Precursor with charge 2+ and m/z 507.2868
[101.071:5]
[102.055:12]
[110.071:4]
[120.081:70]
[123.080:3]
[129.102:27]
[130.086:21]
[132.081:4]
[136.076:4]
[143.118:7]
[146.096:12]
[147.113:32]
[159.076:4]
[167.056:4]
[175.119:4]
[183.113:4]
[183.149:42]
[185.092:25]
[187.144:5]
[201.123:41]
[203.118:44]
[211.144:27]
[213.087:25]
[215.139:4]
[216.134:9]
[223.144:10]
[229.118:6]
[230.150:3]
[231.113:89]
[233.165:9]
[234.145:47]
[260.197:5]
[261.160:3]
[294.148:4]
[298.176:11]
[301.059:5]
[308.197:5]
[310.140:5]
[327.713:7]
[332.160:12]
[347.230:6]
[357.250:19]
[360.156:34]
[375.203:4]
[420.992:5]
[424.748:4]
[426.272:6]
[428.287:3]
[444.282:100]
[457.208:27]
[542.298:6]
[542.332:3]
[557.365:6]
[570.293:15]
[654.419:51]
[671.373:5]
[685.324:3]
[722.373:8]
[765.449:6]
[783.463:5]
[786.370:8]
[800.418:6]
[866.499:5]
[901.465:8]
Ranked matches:
- (+26)-FGEPIPISK, probability 65%
Observed mass: 1012.559 Da
Explained peaks: 147.113 is y1, 234.145 is y2, 347.230 is y3, 444.282 is y4, 557.365 is y5, 654.419 is y6, 327.713 is y6 2+, 783.463 is y7, 231.113 is b2, 360.156 is b3, 457.208 is b4, 570.293 is b5, 129.102 is y1-H2O, 130.086 is y1-NH3, 216.134 is y2-H2O, 426.272 is y4-H2O, 765.449 is y7-H2O, 146.096 is a1, 203.118 is a2, 332.160 is a3, 542.298 is a5, 183.113 is internal IS-H2O, 183.149 is internal PI-CO, 201.123 is internal IS, 211.144 is internal PI, 298.176 is internal PIS, 308.197 is internal PIP, 102.055 is imm E, 120.081 is imm F

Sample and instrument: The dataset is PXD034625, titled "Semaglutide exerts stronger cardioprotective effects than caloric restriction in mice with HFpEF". Species: Mus musculus. Sample conditions: material: blood plasma. Peptides were generated by digestion with trypsin. MS/MS fragmentation: HCD.